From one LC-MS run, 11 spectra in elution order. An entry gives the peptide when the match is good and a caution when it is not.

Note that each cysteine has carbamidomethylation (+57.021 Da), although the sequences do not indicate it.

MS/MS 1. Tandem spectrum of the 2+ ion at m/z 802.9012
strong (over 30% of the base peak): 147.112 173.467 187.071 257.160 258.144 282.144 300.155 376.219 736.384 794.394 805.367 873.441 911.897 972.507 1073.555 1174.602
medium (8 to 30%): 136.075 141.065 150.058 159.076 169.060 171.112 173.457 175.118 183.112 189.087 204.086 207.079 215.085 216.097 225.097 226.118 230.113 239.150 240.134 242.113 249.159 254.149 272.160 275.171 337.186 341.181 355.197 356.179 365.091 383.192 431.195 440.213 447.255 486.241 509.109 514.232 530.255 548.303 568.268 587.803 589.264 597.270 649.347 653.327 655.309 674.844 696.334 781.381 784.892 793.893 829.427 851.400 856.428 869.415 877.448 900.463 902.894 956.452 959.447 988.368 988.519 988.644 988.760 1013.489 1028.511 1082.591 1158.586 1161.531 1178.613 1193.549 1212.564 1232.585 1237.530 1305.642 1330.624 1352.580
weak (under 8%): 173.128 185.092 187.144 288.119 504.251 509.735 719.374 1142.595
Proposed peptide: EGLMTTVHSTTATQK
Confidence in the match: 99%
Assignments:
mz,ion
873.441,y8
300.155,b3
736.384,y7
147.112,y1
1073.555,y10
1174.602,y11
187.071,b2
258.144,y2-NH3
376.219,y3
257.160,y2-H2O
794.394,precursor-H2O 2+ iso1
972.507,y9
282.144,b3-H2O
793.893,precursor-H2O 2+
169.060,b2-H2O
514.232,b5-H2O
275.171,y2
1305.642,y12
653.327,y12 2+
548.303,y5
447.255,y4
272.160,a3
225.097,internal-HS
230.113,internal-TQ
587.803,y11 2+
649.347,y6
851.400,b8-H2O
159.076,a2
1330.624,b13
189.087,internal-ST
431.195,b4
869.415,b8
171.112,internal-GL
956.452,b9

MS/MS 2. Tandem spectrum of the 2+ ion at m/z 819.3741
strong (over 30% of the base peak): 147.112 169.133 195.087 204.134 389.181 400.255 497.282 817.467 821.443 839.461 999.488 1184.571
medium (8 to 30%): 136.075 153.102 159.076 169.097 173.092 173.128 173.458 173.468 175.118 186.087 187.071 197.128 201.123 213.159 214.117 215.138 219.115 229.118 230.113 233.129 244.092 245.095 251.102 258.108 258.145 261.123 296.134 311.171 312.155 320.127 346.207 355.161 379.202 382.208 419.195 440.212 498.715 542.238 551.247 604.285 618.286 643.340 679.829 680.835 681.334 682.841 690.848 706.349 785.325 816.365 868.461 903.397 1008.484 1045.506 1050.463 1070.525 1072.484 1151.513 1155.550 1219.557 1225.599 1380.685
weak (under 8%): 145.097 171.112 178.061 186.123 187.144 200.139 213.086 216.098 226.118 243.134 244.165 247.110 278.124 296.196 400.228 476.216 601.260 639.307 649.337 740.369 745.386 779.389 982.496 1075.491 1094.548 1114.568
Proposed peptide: TAM[+15.9949]VYGQMNEPPGAR
Confidence in the match: 80%
Lower-ranked matches: anything else (confidence 20%)
Assignments:
mz,ion
497.282,y5
136.075,imm(Y)
320.127,b3
175.118,y1
1219.557,y11
173.092,b2
419.195,b4
145.097,a2
400.228,y4
740.369,y7

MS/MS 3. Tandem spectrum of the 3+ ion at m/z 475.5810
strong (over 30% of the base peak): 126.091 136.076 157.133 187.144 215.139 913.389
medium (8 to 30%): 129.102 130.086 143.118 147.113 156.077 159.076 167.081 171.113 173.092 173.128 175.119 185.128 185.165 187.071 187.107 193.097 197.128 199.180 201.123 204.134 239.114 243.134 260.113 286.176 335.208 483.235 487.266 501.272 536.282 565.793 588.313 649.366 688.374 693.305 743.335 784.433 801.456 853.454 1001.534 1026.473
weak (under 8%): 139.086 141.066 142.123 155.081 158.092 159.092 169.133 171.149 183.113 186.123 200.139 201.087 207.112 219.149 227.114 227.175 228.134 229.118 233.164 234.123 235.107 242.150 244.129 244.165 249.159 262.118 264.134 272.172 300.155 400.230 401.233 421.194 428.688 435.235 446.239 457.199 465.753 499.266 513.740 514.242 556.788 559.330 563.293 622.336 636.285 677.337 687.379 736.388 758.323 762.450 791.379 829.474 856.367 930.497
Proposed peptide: TIAIIGYGSQGHAH
Confidence in the match: 99%
Assignments:
mz,ion
187.144,a2
136.076,imm(Y)
215.139,b2
913.389,y9
693.305,y7
286.176,b3
197.128,b2-H2O
156.077,y1
1026.473,y10
421.194,y4
457.199,y9 2+
856.367,y8
636.285,y6
428.688,y8 2+
514.242,y10 2+ iso1
513.740,y10 2+
227.114,y2

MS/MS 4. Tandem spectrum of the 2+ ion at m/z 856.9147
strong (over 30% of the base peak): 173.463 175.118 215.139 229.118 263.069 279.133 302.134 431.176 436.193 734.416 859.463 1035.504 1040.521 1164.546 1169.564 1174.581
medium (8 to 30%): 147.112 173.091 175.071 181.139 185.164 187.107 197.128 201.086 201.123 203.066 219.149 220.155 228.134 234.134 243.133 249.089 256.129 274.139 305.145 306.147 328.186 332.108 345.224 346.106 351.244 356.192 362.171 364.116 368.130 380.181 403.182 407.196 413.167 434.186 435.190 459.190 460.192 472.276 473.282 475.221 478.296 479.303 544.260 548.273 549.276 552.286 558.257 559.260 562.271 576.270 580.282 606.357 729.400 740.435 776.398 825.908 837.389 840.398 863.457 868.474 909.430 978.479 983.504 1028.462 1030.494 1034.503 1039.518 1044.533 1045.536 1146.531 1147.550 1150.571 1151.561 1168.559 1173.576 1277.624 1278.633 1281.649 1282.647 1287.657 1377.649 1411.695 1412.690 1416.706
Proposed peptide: VESDLKGPEVDIEGPE
Confidence in the match: 40%
Lower-ranked matches: anything else (confidence 60%)
Assignments:
mz,ion
1169.564,b11
302.134,y3
431.176,b4
229.118,b2
1282.647,b12
1151.561,b11-H2O
201.123,a2
1412.690,b13 iso1
403.182,a4
1411.695,b13
544.260,b5
413.167,b4-H2O
328.186,internal-VDI
332.108,internal-ESD

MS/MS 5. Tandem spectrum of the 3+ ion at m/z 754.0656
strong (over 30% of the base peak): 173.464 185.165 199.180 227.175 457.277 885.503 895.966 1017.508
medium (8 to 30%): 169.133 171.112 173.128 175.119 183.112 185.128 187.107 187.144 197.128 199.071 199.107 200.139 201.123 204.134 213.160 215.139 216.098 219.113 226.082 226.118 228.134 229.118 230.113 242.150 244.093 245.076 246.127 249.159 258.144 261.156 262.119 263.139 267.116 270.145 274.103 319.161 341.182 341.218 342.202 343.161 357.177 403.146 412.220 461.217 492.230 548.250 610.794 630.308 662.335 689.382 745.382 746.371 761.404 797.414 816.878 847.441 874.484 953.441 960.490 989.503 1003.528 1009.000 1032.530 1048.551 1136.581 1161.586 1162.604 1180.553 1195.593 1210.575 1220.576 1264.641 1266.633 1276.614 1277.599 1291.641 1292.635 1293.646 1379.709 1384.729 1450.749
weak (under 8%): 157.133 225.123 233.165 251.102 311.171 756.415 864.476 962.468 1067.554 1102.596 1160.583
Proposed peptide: IINEPTAAALAYGVDKE[+14.0157]QSQK
Confidence in the match: 45%
Lower-ranked matches: IINEPTAAALAYGVD[+14.0157]KEQSQK (confidence 40%); anything else (confidence 15%)
Assignments (first sequence):
mz,ion
199.180,a2
895.966,y17 2+
1017.508,y19 2+
227.175,b2
1384.729,b14
341.218,b3
1266.633,y11
1195.593,y10
761.404,y6
1032.530,y9
1379.709,y12
357.177,internal-INE
1450.749,y13
258.144,y2-NH3
412.220,internal-PTAAA
270.145,internal-PTA
1009.000,y19-NH3 2+
960.490,y18 2+
341.182,internal-PTAA
1048.551,b11-NH3
847.441,y16 2+

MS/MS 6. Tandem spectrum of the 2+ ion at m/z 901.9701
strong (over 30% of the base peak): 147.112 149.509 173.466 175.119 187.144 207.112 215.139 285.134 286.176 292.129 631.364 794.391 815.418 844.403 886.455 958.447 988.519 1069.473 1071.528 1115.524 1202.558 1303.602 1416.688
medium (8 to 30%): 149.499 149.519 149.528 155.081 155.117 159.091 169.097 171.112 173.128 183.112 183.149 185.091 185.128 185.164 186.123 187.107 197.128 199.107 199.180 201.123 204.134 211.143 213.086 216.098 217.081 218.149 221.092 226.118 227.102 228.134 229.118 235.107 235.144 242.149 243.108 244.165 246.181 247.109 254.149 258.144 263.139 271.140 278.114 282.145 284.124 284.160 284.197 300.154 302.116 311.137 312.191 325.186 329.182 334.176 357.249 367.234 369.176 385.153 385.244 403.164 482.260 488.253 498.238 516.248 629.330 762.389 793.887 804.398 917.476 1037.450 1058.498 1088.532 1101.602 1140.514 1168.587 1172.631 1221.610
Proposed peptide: TIAVLTSGGDAPGMNAAVR via the M+2 peak
Confidence in the match: 99%
Assignments:
mz,ion
286.176,b3
187.144,a2
215.139,b2
1303.602,y14
815.418,y8
886.455,y9
1115.524,y12
1202.558,y13
175.119,y1
1416.688,y15
385.244,b4
367.234,b4-H2O
1058.498,y11
284.124,internal-DAP
226.118,internal-APG
197.128,b2-H2O
242.149,internal-AAV
284.197,internal-IAV
357.249,a4

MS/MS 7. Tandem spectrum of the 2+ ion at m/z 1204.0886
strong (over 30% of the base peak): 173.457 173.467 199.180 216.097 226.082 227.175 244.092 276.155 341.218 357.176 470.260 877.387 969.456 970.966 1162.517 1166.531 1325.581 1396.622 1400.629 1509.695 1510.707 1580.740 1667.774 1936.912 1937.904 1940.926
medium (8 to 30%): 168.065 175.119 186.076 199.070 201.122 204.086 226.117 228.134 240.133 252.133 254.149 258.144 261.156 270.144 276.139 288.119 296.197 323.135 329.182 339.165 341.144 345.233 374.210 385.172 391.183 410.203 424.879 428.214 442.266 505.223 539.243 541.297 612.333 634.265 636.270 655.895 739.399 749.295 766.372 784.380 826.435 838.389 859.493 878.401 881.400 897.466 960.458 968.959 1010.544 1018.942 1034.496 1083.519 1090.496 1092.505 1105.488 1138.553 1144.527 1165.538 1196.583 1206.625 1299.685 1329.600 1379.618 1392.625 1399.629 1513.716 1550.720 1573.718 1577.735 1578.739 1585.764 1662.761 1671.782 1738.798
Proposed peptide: IINEPTASALAYGLDKDENDEK via the M+1 peak
Confidence in the match: 99%
Assignments:
mz,ion
341.218,b3
1162.517,y10
199.180,a2
244.092,internal-NE
1396.622,y12
1325.581,y11
1937.904,y18 iso1
227.175,b2
470.260,b4
1667.774,y15
357.176,internal-INE
276.155,y2
969.456,y18 2+ iso1
226.082,internal-NE-H2O
877.387,y7
1936.912,y18
1510.707,y13 iso1
216.097,internal-NE-CO
1580.740,y14
1509.695,y13
968.959,y18 2+
258.144,y2-H2O
634.265,y5
749.295,y6
442.266,a4
228.134,internal-IN
252.133,internal-PTA-H2O
428.214,internal-PTASA
505.223,y4
341.144,internal-NEP
339.165,internal-INE-H2O
897.466,b9
826.435,b8
541.297,internal-PTASAL
1105.488,y9
1090.496,y20 2+
1738.798,y16
1010.544,b10
323.135,internal-NEP-H2O
270.144,internal-PTA
391.183,y3
739.399,b7

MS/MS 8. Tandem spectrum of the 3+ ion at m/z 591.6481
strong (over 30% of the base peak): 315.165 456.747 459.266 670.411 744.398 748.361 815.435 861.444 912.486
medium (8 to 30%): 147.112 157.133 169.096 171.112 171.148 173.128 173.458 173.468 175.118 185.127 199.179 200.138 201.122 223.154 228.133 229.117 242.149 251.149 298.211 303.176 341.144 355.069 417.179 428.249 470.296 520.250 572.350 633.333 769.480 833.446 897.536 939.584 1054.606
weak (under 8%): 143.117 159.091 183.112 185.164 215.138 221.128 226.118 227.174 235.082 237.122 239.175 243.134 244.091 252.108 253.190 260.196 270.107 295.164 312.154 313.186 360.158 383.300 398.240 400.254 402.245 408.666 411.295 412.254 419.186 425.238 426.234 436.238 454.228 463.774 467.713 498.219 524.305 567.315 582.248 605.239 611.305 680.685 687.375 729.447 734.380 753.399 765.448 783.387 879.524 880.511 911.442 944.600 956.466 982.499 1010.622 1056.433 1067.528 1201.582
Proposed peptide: NHSEHLDPLINELLK via the M+1 peak
Confidence in the match: 95%
Assignments:
mz,ion
748.361,b13-NH3 2+
939.584,y8
417.179,b7 2+
1054.606,y9
147.112,y1
470.296,y8 2+
252.108,b2
729.447,y6
260.196,y2
408.666,b7-NH3 2+
605.239,b5
235.082,b2-NH3

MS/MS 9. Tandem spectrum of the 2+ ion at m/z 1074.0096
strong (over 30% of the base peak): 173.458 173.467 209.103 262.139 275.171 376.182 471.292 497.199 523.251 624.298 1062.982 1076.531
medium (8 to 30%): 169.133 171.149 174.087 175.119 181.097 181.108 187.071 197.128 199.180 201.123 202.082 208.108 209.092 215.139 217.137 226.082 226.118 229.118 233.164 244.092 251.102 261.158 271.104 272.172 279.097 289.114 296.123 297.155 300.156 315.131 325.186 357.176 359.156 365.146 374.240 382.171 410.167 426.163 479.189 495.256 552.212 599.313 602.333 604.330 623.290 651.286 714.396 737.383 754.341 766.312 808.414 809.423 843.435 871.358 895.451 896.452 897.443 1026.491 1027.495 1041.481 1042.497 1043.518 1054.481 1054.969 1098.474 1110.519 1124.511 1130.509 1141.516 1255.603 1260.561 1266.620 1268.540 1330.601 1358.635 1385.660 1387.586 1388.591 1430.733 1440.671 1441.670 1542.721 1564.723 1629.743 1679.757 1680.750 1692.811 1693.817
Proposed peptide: HADNNVDIQEFM[+15.9949]IMPVGAK via the M+2 peak
Confidence in the match: 90%
Assignments:
mz,ion
471.292,y5
624.298,a6 iso1
209.103,b2
275.171,y3
602.333,y6
766.312,b7
1430.733,y13-CH4SO
181.108,a2
201.123,y2-NH3
651.286,b6
374.240,y4
1266.620,y11
623.290,a6
552.212,b5

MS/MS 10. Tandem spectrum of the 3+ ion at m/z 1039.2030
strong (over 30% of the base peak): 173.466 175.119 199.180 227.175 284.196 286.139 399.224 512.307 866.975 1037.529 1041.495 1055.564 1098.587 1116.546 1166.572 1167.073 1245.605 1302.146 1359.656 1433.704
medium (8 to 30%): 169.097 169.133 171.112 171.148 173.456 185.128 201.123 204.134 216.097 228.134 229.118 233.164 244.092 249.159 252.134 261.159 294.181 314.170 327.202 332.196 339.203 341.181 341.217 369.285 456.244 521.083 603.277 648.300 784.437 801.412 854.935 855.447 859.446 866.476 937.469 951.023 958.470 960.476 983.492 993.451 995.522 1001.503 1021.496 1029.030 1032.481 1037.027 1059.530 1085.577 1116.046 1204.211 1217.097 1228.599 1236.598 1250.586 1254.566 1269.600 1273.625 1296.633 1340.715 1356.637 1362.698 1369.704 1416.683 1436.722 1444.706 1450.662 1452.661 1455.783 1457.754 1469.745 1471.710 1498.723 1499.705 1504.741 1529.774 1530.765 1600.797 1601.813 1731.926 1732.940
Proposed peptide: IIGIDLGTTNSCVAVMEGGKPTVIANAEGAR via the M+1 peak
Confidence in the match: 99%
Assignments:
mz,ion
1245.605,b12
284.196,b3
1098.587,y11
1359.656,y27 2+
199.180,a2
1167.073,y23 2+ iso1
512.307,b5
227.175,b2
175.119,y1
286.139,internal-GID
1302.146,y26 2+
399.224,internal-IGID
1116.546,y22 2+ iso1
1166.572,y23 2+
1601.813,y16 iso1
1217.097,y24 2+
1340.715,y14
327.202,internal-KPT
1085.577,b11
1600.797,y16
244.092,internal-EGG
801.412,y8
1444.706,y29 2+
1469.745,y15
1228.599,b12-NH3
1116.046,y22 2+
1236.598,y25-H2O 2+
252.134,y5 2+

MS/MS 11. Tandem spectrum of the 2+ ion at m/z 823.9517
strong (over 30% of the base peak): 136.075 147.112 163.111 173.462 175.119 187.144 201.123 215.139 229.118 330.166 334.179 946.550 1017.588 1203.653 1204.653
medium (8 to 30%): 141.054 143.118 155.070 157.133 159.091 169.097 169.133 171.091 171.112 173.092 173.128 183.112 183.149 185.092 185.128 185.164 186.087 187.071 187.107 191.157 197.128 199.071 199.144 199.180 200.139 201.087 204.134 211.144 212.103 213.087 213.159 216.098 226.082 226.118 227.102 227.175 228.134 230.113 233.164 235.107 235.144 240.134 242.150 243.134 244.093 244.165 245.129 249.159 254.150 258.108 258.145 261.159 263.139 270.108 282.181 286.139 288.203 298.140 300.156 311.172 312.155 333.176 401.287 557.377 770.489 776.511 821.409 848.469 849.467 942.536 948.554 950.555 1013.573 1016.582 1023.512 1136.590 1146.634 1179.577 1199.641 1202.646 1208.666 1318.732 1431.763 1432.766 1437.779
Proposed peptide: LLDSAMAGDNVGVLLR via the M+3 peak
Confidence in the match: 80%
Lower-ranked matches: anything else (confidence 20%)
Assignments:
mz,ion
175.119,y1
199.180,a2
942.536,y9
557.377,y5
1013.573,y10
401.287,y3
288.203,y2
770.489,y7
227.175,b2

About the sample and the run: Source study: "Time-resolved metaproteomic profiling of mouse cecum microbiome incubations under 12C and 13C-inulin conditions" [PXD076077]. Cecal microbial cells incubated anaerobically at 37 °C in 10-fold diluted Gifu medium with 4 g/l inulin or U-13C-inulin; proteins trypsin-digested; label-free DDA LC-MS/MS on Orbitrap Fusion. Proteolysis was carried out with trypsin. Instrument used: Orbitrap Fusion. Fragmentation used: HCD.